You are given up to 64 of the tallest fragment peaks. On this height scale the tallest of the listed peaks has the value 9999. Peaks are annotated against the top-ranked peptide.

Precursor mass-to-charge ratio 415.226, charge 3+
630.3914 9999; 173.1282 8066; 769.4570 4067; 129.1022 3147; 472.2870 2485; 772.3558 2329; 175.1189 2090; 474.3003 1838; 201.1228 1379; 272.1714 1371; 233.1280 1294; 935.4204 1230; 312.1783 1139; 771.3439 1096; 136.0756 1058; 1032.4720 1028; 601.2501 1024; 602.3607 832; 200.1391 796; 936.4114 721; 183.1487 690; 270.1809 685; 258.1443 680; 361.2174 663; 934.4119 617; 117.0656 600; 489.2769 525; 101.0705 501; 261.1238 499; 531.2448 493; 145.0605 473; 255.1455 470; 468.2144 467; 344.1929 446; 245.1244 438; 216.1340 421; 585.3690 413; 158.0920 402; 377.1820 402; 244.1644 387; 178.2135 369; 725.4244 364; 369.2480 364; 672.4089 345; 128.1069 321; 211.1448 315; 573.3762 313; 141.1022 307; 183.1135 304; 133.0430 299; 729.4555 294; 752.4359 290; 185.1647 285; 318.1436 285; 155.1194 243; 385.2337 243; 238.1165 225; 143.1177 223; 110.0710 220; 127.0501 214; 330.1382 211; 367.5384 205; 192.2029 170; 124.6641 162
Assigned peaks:
- 175.1189: y1 +R
- 272.1714: y2 +P
- 472.2870: y4 +SL
- 585.3690: y5 +L
- 672.4089: y6 +S
- 769.4570: y7 +P
- 385.2337: y7(2+)
- 145.0605: b2 +GS
- 158.0920: y1-NH3
- 255.1455: y2-NH3
- 752.4359: y7-NH3
- 127.0501: b2-H2O
- 117.0656: a2
Suggested sequence: GSDSKPSLSLPR (99%)
Elemental formula: C52H90N16O19; Precursor neutral mass: 1242.656 Da

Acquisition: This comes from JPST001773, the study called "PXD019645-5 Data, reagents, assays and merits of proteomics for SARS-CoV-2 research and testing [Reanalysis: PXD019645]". Peptides were produced with trypsin as the protease. Instrument of acquisition: Orbitrap Fusion Lumos.